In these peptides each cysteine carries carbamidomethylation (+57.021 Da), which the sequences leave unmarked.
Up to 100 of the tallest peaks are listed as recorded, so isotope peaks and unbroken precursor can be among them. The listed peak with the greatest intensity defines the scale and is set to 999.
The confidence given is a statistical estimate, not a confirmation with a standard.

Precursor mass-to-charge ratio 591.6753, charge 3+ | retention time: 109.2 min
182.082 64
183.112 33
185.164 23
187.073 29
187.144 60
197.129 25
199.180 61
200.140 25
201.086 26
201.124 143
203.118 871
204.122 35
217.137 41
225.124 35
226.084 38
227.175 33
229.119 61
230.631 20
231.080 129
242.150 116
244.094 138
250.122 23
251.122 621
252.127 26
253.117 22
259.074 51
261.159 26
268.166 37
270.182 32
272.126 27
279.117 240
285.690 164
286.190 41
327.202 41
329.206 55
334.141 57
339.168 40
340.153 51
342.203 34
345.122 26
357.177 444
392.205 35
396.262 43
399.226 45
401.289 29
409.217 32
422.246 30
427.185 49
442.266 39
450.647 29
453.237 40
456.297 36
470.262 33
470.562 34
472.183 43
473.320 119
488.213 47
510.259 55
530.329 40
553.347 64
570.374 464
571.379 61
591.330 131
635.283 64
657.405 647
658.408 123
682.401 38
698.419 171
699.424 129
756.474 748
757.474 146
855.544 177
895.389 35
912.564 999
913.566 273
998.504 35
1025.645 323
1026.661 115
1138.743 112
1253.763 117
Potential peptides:
* FMLQDLLGVVSPGLKR: 0.99
Modifications: none
Molecular formula: C81H137N21O21S
Intensity explained: 71%
Cleavages seen: 11 of 15
Order taken from the database: F1-M2, G13-R16
Explained peaks:
199.18: int. LL-CO
200.14: y3-NH3^2+
201.12: int. DL-CO
227.18: int. LL
229.12: int. DL
242.15: int. LQ
244.09: int. QD
251.12: a2
252.13: a2 isotope
268.17: int. PGL
270.18: int. LGV
279.12: b2
285.69: y5^2+
286.19: y5^2+ isotope
329.21: y6^2+
342.20: int. DLL
357.18: int. LQD
392.21: b3
396.26: int. PGLK
399.23: int. DLLG
456.30: y4-NH3
470.26: int. LQDL
473.32: y4
553.35: y5-NH3
570.37: y5
571.38: y5 isotope
635.28: b5
657.41: y6
658.41: y6 isotope
682.40: y13-H2O^2+
756.47: y7
757.47: y7 isotope
855.54: y8
912.56: y9
913.57: y9 isotope
1025.65: y10
1138.74: y11
1253.76: y12

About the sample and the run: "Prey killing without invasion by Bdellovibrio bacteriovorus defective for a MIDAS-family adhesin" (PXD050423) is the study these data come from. The sample: organism: Escherichia coli prey with Bdellovibrio bacteriovorus predator; strain: B. bacteriovorus HD100 Δbd0875 on E. coli S17-1; material: empty bdelloplasts enriched by Percoll gradient; genotype: predator deletion of bd0875 (MIDAS adhesin). The proteins had been digested by trypsin. Instrument used: Q Exactive. Fragmentation used: HCD.